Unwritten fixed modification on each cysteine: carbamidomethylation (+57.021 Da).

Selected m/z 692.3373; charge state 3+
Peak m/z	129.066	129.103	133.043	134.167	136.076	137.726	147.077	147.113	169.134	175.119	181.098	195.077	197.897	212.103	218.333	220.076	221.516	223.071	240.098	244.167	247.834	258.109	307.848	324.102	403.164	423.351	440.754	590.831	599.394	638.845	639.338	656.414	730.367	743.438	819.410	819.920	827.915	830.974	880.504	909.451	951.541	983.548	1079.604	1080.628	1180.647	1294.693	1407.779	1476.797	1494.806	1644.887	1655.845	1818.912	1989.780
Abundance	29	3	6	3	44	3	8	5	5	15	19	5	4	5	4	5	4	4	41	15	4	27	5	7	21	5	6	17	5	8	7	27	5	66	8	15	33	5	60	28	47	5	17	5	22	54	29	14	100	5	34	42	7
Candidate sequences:
1. EQYCSINTQAHSGPLTLR [0.99]
Calculated mass: 2073.9902 Da | Intensity explained: 73% | Bond coverage: 13 of 17 | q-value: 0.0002 | Protein: KAT8 regulatory NSL complex subunit 2 (LOC113504278, A0A7E5WPP2) | Protein's organism: Trichoplusia ni
Labelled peaks:
y14	1494.806
y7	743.438
y8	880.504
y12	1294.693
y9	951.541
Imm-Y	136.076
b2-18	240.098
y15^2	827.915
y13	1407.779
y16^2	909.451
y6	656.414
b2	258.109
y11	1180.647
b3-18	403.164
y10	1079.604
y11^2	590.831
y1	175.119
y14-18	1476.797
y15-17^2	819.410
y12-18^2	638.845
int. YC	324.102
y12-17^2	639.338
y8^2	440.754
Imm-C(cam)	133.043
y5	599.394

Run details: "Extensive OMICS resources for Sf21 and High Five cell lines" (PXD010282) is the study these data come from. Species listed for the study: Spodoptera frugiperda and Trichoplusia ni. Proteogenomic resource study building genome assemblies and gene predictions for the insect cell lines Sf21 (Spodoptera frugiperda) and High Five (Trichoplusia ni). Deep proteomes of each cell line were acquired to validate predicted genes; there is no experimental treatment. Digestion was done with trypsin. The peak lists were processed by MaxQuant, which moves fragments of known charge to their 1+ m/z.